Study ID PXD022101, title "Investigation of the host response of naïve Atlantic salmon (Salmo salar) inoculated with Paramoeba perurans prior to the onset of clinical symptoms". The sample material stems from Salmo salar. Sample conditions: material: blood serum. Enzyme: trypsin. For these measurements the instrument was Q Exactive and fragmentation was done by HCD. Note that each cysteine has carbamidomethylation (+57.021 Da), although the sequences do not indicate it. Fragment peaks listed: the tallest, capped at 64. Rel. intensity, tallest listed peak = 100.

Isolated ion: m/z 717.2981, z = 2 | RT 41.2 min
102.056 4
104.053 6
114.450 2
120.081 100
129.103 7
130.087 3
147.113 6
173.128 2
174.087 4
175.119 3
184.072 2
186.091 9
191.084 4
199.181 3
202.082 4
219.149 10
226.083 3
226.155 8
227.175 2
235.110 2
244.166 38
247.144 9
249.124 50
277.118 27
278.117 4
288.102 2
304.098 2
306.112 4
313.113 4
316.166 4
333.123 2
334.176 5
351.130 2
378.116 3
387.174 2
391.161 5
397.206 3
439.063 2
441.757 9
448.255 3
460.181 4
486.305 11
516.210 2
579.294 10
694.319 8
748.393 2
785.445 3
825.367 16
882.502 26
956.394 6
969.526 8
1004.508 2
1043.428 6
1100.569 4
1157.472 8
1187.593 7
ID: FENSMMDMGFPK
Confidence: firm
Not ruled out: none in contention
Modified residues: none | Mass error: -0.6 ppm | Explained intensity: 68% | Backbone bonds with an ion: 9 of 11 | Protein's organism: Salmo salar | Neutral mass: 1432.582 Da
Ion assignments:
147.113  y1+ +K
244.166  y2+ +P
448.255  y4+ +GF
579.294  y5+ +M
694.319  y6+ +D
825.367  y7+ +M
956.394  y8+ +M
1043.428  y9+ +S
1157.472  y10+ +N
277.118  b2+ +FE
391.161  b3+ +N
129.103  y1-H2O+
130.087  y1-NH3+
226.155  y2-H2O+
460.181  b4-H2O+
249.124  a2+
174.087  internal NS-CO
184.072  internal NS-H2O
202.082  internal NS
304.098  internal DMG
333.123  internal NSM
378.116  internal MMD
102.056  immonium E
104.053  immonium M
120.081  immonium F
Another precursor seems to contribute: VFSMSPGLEPLTR [z=2] - y1+ 175.119, b2+ 247.144, b3+ 334.176, y4+ 486.305, y7+ 785.445, y8+ 882.502, y10+ 1100.569